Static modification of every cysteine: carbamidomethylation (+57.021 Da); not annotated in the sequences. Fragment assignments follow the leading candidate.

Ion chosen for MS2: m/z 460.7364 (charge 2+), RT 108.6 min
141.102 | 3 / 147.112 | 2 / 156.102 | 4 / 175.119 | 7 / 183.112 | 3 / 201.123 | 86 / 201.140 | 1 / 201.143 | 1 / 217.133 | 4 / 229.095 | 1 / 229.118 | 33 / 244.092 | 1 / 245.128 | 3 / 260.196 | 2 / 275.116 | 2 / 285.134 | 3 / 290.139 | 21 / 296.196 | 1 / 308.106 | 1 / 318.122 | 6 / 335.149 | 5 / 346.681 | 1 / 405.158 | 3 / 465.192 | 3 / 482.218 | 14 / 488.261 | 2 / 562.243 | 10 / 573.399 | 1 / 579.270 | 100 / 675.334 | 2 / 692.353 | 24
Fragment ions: 175.119 y1 | 201.123 a2 | 217.133 internal-PF-CO | 229.118 b2 | 245.128 internal-PF | 290.139 y4++ | 308.106 internal-FC | 318.122 y2-NH3 | 335.149 y2 | 346.681 y5++ | 405.158 internal-PFC | 465.192 y3-NH3 | 482.218 y3 | 562.243 y4-NH3 | 579.270 y4 | 675.334 y5-NH3 | 692.353 y5
Sequence: DILPFCR
Est. probability: 0.99
PTMs: only the fixed ones | Precursor mass error: -0.4 ppm | Matched intensity: 92% | Backbone bonds with an ion: 5 of 6 | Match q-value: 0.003 | Measured neutral mass: 919.458 Da | Order taken from the database: D1-I2

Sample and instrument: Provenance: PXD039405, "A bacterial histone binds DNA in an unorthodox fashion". The sample: organism: Bdellovibrio bacteriovorus; material: cells; extract: whole cell extract; method: Q Exactive, HCD, 120 min gradient. Proteolysis: trypsin. Fragmentation technique: HCD.